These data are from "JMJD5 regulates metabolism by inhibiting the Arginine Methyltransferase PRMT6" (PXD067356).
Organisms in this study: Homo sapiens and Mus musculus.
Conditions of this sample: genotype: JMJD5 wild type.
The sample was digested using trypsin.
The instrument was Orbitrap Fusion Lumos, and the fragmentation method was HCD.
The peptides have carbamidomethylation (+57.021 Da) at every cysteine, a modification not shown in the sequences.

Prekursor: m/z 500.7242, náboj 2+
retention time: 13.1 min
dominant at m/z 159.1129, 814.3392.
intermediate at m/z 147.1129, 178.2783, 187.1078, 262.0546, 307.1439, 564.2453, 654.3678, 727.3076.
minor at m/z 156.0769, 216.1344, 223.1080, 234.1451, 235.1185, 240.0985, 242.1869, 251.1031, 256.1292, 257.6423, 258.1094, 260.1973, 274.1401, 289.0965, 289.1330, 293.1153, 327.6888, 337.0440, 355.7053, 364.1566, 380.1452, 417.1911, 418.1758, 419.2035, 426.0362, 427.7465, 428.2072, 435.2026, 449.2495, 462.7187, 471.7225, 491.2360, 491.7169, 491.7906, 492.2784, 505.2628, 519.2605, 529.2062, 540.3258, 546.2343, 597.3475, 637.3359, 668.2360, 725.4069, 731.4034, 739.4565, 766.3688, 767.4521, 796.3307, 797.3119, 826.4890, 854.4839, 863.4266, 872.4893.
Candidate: SVSYEQCK
Estimated probability: 0.99
Next best: none
PTMs: only the fixed ones
Molecular formula: C41H65N11O16S
Explained intensity: 71%
Protein match: M-phase phosphoprotein 9 (MPHOSPH9, Q99550)
Precursor neutral mass: 999.434 Da
Order taken from the database: S1-V2
Ions assigned:
* 147.1129 = y1
* 307.1439 = y2
* 435.2026 = y3
* 564.2453 = y4
* 727.3076 = y5
* 364.1566 = y5++
* 814.3392 = y6
* 187.1078 = b2
* 274.1401 = b3
* 289.1330 = y2-H2O
* 417.1911 = y3-H2O
* 418.1758 = y3-NH3
* 546.2343 = y4-H2O
* 796.3307 = y6-H2O
* 797.3119 = y6-NH3
* 256.1292 = b3-H2O
* 159.1129 = a2
* 491.7169 = precursor-H2O++
* 223.1080 = int(SY-CO)
* 240.0985 = int(EQ-H2O)
* 251.1031 = int(SY)
* 258.1094 = int(EQ)
* 289.0965 = int(QC)
* 293.1153 = int(YE)
* 380.1452 = int(SYE)